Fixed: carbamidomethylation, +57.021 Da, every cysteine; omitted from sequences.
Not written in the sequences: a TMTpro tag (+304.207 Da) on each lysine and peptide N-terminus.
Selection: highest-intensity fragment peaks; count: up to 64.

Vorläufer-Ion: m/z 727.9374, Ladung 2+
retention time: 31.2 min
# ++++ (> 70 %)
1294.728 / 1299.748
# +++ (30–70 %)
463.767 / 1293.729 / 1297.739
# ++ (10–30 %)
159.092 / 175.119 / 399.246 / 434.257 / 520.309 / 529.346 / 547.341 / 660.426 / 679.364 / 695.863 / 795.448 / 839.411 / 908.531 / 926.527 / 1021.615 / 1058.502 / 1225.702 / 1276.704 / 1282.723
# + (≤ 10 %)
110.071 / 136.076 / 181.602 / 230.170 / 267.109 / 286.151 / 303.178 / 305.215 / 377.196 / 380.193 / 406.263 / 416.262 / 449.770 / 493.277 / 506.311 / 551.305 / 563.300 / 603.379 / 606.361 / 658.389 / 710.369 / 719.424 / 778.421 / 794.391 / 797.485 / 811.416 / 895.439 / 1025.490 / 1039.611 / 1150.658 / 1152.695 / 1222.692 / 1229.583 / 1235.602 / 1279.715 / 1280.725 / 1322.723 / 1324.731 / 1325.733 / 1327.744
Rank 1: ELLHEIIQR
Probability: 99%
Modifications: only the fixed ones
Formula: C59[13C]7H112N16[15N]2O18
Theoretical neutral mass: 1453.8578 Da
Precursor mass error: +1.7 ppm
Cleavages seen: 8 of 8
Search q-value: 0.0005
Species: Mus musculus
Residues the ladder does not order: none
Interpreted peaks: Imm-H at 110.07; y_1 at 175.12; y_2-NH3 at 286.15; y_2 at 303.18; cleaved tag at 305.22; int. LHE at 380.19; b_4++ at 399.25; a_1 at 406.26; y_3 at 416.26; b_1 at 434.26; b_5++ at 463.77; int. LLHE at 493.28; b_6++ at 520.31; y_4 at 529.35; b_2 at 547.34; y_5 at 658.39; b_3 at 660.43; prec-NH3++ at 719.42; y_6-NH3 at 778.42; y_6 at 795.45; b_4 at 797.49; y_7 at 908.53; b_5 at 926.53; y_8 at 1021.62; b_6 at 1039.61; b_7 at 1152.70

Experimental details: Sample from Mus musculus. Conditions of this sample: multiplex: pooled TMTpro-16plex channels of mixed experimental conditions. The digest was prepared with trypsin. These are HCD spectra acquired on Orbitrap Eclipse.